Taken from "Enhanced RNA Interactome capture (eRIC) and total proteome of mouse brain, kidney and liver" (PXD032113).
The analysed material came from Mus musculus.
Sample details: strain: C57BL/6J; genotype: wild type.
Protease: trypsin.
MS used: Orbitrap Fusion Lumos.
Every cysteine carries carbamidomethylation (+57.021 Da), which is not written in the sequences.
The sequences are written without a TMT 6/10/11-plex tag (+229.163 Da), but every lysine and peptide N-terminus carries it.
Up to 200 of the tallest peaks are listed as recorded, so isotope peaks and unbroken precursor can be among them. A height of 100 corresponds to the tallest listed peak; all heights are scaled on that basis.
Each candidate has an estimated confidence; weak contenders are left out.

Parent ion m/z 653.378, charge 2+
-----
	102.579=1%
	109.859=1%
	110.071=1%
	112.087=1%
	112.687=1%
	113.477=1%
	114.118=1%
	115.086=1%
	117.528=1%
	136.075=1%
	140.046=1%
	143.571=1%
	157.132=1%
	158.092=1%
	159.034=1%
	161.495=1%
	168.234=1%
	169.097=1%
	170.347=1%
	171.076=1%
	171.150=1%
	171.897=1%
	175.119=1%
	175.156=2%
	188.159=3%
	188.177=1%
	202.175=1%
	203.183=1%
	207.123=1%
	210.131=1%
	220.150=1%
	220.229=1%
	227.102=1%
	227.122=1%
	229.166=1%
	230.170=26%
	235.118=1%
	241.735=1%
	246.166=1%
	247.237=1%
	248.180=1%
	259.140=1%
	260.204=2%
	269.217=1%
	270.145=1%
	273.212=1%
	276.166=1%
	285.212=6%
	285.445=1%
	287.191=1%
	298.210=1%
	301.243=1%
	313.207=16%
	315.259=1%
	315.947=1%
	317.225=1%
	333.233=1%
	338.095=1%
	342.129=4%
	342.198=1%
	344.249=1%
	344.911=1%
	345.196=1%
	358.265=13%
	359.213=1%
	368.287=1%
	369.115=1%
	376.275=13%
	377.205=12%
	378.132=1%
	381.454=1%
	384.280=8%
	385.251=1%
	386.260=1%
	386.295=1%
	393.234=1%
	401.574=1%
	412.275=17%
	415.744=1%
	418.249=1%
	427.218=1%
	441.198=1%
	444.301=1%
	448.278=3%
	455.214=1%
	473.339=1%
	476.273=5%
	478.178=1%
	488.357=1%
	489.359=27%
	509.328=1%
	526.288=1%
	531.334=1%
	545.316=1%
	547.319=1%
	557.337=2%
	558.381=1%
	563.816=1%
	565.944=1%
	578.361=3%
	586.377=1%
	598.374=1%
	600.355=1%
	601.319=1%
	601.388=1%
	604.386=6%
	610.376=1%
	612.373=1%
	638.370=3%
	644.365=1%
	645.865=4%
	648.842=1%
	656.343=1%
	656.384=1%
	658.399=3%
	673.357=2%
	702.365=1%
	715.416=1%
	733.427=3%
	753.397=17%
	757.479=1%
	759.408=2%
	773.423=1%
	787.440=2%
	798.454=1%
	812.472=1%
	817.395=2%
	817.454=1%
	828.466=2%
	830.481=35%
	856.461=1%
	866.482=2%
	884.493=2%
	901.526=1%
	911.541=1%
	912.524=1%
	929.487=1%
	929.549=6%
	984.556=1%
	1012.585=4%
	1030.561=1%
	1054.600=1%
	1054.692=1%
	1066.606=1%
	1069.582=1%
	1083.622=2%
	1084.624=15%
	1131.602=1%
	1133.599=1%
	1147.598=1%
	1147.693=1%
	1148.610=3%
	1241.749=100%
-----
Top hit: M[Oxidation]VPEDIK
Match probability: 99%
Lower-ranked matches: none
Explained intensity: 46%; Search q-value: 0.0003; Precursor neutral mass: 1304.741 Da
Fragment matches: 230.170 intact tag, 342.129 internal-PED, 358.265 y1-H2O, 376.275 y1, 377.205 b1, 412.275 b2-CH4SO, 415.744 y5²⁺, 441.198 internal-VPED, 448.278 a2, 455.214 internal-PEDI, 476.273 b2, 489.359 y2, 509.328 b3-CH4SO, 586.377 y3-H2O, 604.386 y3, 638.370 b4-CH4SO, 702.365 b4, 715.416 y4-H2O, 733.427 y4, 753.397 b5-CH4SO, 812.472 y5-H2O, 817.395 b5, 830.481 y5, 866.482 b6-CH4SO, 911.541 y6-H2O, 912.524 y6-NH3, 929.549 y6